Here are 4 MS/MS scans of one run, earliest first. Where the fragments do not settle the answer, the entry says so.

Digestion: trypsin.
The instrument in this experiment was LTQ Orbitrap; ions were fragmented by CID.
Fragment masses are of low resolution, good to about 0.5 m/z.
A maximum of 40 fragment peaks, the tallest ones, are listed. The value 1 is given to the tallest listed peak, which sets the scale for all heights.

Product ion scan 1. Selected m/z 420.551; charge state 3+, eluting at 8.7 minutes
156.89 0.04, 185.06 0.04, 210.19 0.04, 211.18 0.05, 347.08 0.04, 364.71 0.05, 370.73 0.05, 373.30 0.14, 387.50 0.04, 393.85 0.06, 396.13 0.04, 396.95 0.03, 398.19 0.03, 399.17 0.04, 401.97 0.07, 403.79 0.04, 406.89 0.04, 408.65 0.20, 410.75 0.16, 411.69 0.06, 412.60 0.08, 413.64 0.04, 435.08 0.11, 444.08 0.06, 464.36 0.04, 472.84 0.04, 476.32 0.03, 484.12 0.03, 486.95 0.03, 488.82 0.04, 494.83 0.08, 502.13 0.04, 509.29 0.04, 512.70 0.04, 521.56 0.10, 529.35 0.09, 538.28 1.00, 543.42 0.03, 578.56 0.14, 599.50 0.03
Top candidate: ALSTRNDEPTR [near certain]
Calculated monoisotopic mass: 1258.6266 Da | Matched intensity: 40% | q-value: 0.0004
Ion assignments:
b(2): 185.06
y(3) or b(4): 373.30
y(8)(2+): 494.83
b(5): 529.35
y(9)(2+): 538.28

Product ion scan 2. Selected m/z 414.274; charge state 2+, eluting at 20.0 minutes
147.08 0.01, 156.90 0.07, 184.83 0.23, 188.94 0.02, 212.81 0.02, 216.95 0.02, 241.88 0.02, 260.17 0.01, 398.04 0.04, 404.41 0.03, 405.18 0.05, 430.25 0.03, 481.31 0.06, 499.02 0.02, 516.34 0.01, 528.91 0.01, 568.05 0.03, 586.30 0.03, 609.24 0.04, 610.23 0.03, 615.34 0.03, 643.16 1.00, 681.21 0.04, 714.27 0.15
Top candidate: SPVGKVLK [long shot] or LVVDLIR [long shot]
Another sequence also explains some of the peaks.
Ion assignments (first sequence):
a(2): 156.90
b(2): 184.83
precursor-H2O(2+): 405.18
b(6): 568.05
y(6): 643.16
b(7): 681.21

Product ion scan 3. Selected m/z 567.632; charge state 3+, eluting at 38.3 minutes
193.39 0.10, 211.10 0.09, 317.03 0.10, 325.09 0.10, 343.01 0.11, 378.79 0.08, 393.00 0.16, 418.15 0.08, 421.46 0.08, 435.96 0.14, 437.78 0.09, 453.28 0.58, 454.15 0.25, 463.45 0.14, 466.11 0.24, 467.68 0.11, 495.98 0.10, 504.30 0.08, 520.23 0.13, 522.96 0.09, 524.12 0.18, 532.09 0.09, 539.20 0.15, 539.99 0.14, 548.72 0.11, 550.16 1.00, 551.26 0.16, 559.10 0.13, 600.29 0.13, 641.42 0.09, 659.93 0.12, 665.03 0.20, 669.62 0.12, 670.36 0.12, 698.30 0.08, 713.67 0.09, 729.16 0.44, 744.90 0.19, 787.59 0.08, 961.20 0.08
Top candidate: SRQLREEM(ox)AQLAPR [long shot]
Ion assignments:
y(3): 343.01
y(8)(2+): 466.11
b(8)(2+): 524.12
b(9)-H2O(2+): 550.16
b(5): 641.42
y(12)(2+): 729.16

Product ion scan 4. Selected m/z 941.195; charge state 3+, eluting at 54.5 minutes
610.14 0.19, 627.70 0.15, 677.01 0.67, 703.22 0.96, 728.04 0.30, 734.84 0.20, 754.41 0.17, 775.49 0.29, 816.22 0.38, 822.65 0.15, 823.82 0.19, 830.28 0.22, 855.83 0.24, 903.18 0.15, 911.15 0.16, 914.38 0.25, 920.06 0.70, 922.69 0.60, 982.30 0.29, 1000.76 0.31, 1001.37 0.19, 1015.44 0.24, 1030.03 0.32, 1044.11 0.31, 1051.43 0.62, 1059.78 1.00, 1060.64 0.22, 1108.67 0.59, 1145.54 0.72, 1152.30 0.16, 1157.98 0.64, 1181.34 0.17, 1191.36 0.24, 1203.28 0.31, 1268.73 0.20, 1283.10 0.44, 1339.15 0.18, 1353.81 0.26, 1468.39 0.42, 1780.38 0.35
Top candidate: LTGANAAKALETLVPVDIIDLPVGM(ox)QR [very likely]
Calculated monoisotopic mass: 2820.5419 Da | Matched intensity: 46% | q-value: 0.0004
Ion assignments:
b(13)(2+): 627.70
b(14)(2+): 677.01
y(6): 703.22
y(13)(2+): 734.84
b(16)(2+) or y(14)-H2O(2+): 775.49
y(7): 816.22
b(17)-H2O(2+): 823.82
b(10): 911.15
y(8)-NH3: 914.38
y(9): 1044.11
b(21)(2+): 1059.78
b(22)(2+): 1108.67
b(23)(2+): 1157.98
b(14): 1353.81
y(13): 1468.39